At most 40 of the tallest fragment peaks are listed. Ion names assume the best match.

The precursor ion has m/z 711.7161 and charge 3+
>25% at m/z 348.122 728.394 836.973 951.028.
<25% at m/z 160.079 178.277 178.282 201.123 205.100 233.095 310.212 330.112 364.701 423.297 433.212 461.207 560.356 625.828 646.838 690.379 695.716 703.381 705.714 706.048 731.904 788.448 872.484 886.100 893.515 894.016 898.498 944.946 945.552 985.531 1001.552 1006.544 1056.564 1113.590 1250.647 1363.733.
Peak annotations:
- y16^2, 836.973
- y18^2, 951.028
- b3, 348.122
- y6, 728.394
- y19^2, 1001.552
- a4, 433.212
- b4, 461.207
- parent-NH3^3, 706.048
- b2, 233.095
- y11, 1113.590
- y17^2+i, 894.016
- a2, 205.100
- y17^2, 893.515
- parent-H2O^3, 705.714
- y12, 1250.647
- b3-H2O, 330.112
- y6^2, 364.701
- b14^2, 703.381
- int. PLV, 310.212
- y9, 985.531
- y10, 1056.564
- y12^2, 625.828
- y8, 898.498
- y14^2, 731.904
- int. PLVLH, 560.356
- y15^2, 788.448
- int. IPLV, 423.297
- y13, 1363.733
- b13^2, 646.838
Rank 1: MTDIPLVLHGASGIPQDQIK (99%)
Calculated monoisotopic mass: 2132.1300 Da
Precursor mass error: -1.6 ppm
Share of listed intensity explained: 87%
Bond coverage: 14 of 19
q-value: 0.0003
Neutral mass: 2132.126 Da
Order taken from the database: P15-K20

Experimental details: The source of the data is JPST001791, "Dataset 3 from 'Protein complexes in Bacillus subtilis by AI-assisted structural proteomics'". The sample was prepared from Bacillus subtilis subsp. subtilis str. 168. Conditions of this sample: strain: 168; material: cells, soluble proteome; treatment: in-cell crosslinking with DSSO; extract: crosslinked peptides enriched by cation exchange and size exclusion chromatography. Peptides were produced with trypsin as the protease. The instrument was Orbitrap Fusion Lumos.